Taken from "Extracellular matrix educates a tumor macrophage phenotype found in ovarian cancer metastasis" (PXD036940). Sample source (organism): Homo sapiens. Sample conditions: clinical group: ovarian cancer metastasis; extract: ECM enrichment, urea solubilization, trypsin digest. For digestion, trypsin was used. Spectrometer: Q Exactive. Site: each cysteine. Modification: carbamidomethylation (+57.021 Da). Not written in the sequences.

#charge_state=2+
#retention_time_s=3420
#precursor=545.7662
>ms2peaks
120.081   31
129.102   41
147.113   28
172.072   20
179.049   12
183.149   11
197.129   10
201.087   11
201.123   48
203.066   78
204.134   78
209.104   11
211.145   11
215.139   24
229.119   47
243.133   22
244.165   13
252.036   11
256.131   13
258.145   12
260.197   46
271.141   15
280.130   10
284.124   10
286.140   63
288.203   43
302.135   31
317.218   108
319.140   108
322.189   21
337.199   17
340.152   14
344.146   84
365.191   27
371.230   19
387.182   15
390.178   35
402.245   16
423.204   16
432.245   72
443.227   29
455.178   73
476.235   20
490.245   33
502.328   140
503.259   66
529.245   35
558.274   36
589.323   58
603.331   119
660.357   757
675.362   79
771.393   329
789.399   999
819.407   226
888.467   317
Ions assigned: y(1) at 147.113, y(2) at 204.134, y(3) at 317.218, y(4) at 432.245, y(6) at 660.357, y(7) at 789.399, y(8) at 888.467, b(2) at 203.066, b(3) at 302.135, y(1)-H2O at 129.102, y(7)-H2O at 771.393, b(3)-H2O at 284.124, int. VE-CO at 201.123, int. EL-CO at 215.139, int. VE at 229.119, int. EL at 243.133, int. DLG at 286.140, int. DVE at 344.146
Suggested sequence: SDVELDDLGK
Certainty: 0.99
Elemental formula: C45H75N11O20; Monoisotopic mass: 1089.5190 Da; Explained intensity: 68%; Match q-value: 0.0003; Protein match: Protein disulfide-isomerase A6 (PDIA6, Q15084); Species: Homo sapiens; Measured neutral mass: 1089.518 Da